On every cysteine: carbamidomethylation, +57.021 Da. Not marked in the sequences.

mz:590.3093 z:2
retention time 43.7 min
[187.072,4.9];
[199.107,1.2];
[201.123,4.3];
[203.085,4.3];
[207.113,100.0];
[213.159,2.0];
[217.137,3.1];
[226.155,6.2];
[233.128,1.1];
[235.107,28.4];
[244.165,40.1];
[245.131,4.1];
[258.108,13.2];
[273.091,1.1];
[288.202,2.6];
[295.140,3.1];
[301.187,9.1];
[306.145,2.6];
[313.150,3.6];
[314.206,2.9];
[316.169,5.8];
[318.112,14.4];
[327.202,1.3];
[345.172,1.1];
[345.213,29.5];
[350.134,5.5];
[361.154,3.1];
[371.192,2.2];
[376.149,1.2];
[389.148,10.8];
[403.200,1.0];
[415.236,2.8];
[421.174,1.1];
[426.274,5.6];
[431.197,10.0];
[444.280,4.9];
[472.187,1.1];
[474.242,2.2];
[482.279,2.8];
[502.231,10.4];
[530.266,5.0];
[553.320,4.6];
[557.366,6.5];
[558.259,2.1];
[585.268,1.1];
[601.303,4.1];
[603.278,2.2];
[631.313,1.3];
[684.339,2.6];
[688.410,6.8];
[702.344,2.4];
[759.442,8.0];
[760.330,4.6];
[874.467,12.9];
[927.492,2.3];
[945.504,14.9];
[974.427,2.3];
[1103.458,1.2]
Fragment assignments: [(244.165, "y2"), (345.213, "y3"), (444.280, "y4"), (557.366, "y5"), (688.410, "y6"), (759.442, "y7"), (874.467, "y8"), (945.504, "y9"), (235.107, "b2"), (306.145, "b3"), (421.174, "b4"), (226.155, "y2-H2O"), (327.202, "y3-H2O"), (426.274, "y4-H2O"), (927.492, "y9-H2O"), (207.113, "a2"), (187.072, "int(AD)"), (199.107, "int(TP)"), (201.123, "int(VT)"), (203.085, "int(AM)"), (213.159, "int(LV)"), (217.137, "int(ML-CO)"), (245.131, "int(ML)"), (258.108, "int(ADA)"), (314.206, "int(LVT)"), (316.169, "int(AML)"), (318.112, "int(DAM)"), (350.134, "int(YAD)"), (389.148, "int(ADAM)"), (415.236, "int(AMLV)"), (431.197, "int(DAML)")]
Proposed sequence: AYADAMLVTPK (99%)
Mods: none
Monoisotopic mass: 1178.6005 Da
Bonds covered: 8 of 10
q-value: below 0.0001
From protein: Chaperonin TCP20 (LMXM_13_1660, E9APJ0)
Location: 442-452
Precursor neutral mass: 1178.604 Da
Order taken from the database: A1-Y2, P10-K11

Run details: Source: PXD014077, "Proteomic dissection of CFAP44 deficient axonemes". Species: Leishmania mexicana MHOM/GT/2001/U1103. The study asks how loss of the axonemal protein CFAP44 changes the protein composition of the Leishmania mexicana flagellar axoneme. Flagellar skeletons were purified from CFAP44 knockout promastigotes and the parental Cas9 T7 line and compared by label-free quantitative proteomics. Conditions of this sample: strain: MHOM/GT/2001/U1103 Cas9 T7; material: flagellar skeletons (axonemes) of promastigotes; genotype: parental (Cas9 T7); extract: detergent- and salt-insoluble flagellar skeleton fraction. Digested with trypsin. Fragmentation: HCD; instrument: Q Exactive.